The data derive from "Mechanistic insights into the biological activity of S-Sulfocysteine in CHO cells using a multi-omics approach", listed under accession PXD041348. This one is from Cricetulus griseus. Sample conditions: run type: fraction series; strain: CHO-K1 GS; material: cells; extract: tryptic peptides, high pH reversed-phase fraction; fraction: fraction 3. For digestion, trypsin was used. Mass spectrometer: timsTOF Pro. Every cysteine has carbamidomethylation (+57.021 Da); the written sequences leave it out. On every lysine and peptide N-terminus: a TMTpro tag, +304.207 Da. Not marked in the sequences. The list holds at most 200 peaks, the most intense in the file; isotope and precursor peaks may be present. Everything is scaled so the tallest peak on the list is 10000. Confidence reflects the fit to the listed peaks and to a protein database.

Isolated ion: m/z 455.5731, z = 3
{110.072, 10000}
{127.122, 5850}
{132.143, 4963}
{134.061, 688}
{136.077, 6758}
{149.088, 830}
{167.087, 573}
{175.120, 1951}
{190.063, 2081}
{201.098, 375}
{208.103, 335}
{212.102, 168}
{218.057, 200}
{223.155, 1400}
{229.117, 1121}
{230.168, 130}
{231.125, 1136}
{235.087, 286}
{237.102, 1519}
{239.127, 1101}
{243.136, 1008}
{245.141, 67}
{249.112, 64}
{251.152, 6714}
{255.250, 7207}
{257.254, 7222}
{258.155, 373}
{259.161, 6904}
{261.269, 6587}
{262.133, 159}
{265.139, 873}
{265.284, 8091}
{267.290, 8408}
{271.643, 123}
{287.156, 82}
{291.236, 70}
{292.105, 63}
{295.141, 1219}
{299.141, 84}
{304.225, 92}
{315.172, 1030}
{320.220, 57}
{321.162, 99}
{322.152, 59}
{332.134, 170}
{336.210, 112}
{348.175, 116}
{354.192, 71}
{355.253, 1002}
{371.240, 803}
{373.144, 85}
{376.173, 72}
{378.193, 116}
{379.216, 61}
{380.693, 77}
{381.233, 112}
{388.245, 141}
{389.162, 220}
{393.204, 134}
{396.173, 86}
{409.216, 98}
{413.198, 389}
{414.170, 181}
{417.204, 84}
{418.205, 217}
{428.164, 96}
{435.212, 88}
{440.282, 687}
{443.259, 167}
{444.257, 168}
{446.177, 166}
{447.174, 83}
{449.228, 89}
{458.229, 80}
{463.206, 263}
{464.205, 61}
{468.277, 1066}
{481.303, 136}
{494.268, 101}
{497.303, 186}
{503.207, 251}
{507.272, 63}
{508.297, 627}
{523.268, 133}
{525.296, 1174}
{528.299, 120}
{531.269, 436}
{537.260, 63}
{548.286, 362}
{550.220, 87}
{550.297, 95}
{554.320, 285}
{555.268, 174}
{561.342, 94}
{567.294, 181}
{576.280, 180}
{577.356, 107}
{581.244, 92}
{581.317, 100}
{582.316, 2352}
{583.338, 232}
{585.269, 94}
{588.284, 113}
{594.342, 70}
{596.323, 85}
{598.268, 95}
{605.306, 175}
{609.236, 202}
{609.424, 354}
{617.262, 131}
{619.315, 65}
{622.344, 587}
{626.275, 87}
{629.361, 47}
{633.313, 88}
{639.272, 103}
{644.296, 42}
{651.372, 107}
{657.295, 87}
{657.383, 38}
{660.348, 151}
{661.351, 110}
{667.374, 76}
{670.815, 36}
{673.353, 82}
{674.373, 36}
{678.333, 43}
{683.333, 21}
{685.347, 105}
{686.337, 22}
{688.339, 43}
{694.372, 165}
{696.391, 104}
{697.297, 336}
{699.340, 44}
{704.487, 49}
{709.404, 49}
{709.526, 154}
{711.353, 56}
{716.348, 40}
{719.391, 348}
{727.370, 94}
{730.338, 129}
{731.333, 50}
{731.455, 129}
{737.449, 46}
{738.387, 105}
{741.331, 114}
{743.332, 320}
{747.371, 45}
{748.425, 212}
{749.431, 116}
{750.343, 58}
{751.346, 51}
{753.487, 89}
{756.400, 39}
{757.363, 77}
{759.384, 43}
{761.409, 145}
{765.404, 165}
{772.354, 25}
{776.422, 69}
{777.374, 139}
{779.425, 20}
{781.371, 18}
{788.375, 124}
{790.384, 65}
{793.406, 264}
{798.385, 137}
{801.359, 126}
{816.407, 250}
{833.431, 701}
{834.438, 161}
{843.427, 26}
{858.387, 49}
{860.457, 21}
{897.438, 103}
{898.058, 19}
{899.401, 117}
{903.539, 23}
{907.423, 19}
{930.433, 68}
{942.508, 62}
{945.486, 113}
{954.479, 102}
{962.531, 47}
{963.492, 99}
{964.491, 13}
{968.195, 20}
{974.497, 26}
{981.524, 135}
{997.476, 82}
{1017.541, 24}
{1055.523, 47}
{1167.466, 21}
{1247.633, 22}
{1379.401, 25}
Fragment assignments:
175.120  y1 +R
322.152  y2 +M(+15.99)
686.337  y5 +NHI
897.438  y8 +GGP
449.228  y8++
468.277  b1 +Y
525.296  b2 +G
582.316  b3 +G
793.406  b5 +PN
258.155  y2-CH4SO
371.240  y3-CH4SO
418.205  y3-NH3
508.297  y4-CH4SO
555.268  y4-NH3
622.344  y5-CH4SO
719.391  y6-CH4SO
833.431  y8-CH4SO
440.282  a1
497.303  a2
554.320  a3
212.102  int. GGP
110.072  immonium H
136.077  immonium Y
127.122  tag reporter
132.143  tag reporter
834.438  y8-CH4SO 13C
Match: YGGPNHIM(+15.99)R, probability 85%
PTMs: oxidation on M8
Elemental formula: C53[13C]7H94N16[15N]2O16S
Mass error: -1.2 ppm
Intensity explained: 32%
Neutral mass: 1363.697 Da